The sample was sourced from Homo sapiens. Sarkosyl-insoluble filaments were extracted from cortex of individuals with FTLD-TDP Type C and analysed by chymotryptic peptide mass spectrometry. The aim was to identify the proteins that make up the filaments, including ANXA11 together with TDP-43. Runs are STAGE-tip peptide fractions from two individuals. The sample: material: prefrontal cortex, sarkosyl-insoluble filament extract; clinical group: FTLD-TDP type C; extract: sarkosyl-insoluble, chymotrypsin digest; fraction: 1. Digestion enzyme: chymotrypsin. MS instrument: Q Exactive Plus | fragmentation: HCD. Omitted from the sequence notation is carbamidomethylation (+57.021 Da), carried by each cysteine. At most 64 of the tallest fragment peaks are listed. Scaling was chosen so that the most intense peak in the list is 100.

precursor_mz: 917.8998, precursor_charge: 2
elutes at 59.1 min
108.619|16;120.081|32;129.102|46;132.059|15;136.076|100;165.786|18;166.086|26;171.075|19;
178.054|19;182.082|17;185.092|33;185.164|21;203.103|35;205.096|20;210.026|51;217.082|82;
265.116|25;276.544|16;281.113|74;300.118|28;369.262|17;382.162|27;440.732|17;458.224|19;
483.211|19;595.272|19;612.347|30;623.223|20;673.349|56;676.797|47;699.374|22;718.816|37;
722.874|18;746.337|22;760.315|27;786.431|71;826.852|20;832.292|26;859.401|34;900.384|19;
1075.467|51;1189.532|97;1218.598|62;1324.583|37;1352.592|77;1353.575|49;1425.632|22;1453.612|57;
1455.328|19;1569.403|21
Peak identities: y1 at 166.09 | y2 at 281.11 | y3 at 382.16 | y4 at 483.21 | y6 at 760.32 | b3 at 369.26 | b5 at 612.35 | b6 at 699.37 | b7 at 859.40 | b9 at 1075.47 | b10 at 1189.53 | b10²⁺ at 595.27 | b11 at 1352.59 | b11²⁺ at 676.80 | b12 at 1453.61 | b12-NH3²⁺ at 718.82 | b14-NH3²⁺ at 826.85 | a2 at 185.16 | internal TT-H2O at 185.09 | internal TT at 203.10 | internal ES at 217.08 | imm(F) at 120.08 | imm(Y) at 136.08
Candidate sequences: {"VLRNESCSENYTTDF": 0.99}
Mods: only the fixed ones
Cleavages seen: 10 of 14
Observed mass: 1833.785 Da
Order not shown by the fragments: V1-R3, N4-E5, S8-E9